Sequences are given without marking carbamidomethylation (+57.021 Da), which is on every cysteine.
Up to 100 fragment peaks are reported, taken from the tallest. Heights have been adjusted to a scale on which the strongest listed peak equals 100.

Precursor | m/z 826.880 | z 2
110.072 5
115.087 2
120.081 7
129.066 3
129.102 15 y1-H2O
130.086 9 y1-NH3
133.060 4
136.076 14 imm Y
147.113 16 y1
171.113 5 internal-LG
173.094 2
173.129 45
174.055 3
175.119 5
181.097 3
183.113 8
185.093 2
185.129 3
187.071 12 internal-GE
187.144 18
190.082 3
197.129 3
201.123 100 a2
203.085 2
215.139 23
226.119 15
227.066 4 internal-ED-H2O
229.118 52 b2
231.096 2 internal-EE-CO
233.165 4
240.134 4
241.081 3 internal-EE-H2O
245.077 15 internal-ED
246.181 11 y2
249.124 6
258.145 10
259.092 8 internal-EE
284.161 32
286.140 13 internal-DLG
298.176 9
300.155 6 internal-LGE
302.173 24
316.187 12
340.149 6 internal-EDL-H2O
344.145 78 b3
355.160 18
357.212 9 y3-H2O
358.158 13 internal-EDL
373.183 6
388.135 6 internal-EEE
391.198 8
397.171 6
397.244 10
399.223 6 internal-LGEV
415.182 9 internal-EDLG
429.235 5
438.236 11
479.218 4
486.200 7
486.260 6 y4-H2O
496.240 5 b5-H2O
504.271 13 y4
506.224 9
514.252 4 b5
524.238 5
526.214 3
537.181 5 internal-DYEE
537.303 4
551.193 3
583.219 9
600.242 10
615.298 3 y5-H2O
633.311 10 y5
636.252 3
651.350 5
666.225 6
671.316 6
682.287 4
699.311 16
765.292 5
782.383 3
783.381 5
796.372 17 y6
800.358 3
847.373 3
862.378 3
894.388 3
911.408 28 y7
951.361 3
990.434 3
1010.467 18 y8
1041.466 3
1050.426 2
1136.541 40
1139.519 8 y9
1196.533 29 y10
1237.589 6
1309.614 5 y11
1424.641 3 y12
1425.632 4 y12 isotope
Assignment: VEDLGEVDYEEEVK
Estimated confidence: 0.99
Mods: none; Elemental formula: C71H109N15O30; Theoretical neutral mass: 1651.7465 Da; Intensity explained: 53%; Backbone bonds with an ion: 11 of 13; Taxon: Spodoptera frugiperda

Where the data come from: The study covers Spodoptera frugiperda and Trichoplusia ni. Experimental condition: strain: Sf21; material: cells; extract: tryptic peptides, high pH reversed-phase prefractionated; method: MaxQuant Andromeda peak list, HCD FTMS. Enzymatic digestion was performed using trypsin. Fragments with a clear isotope pattern were recalculated as singly charged ions.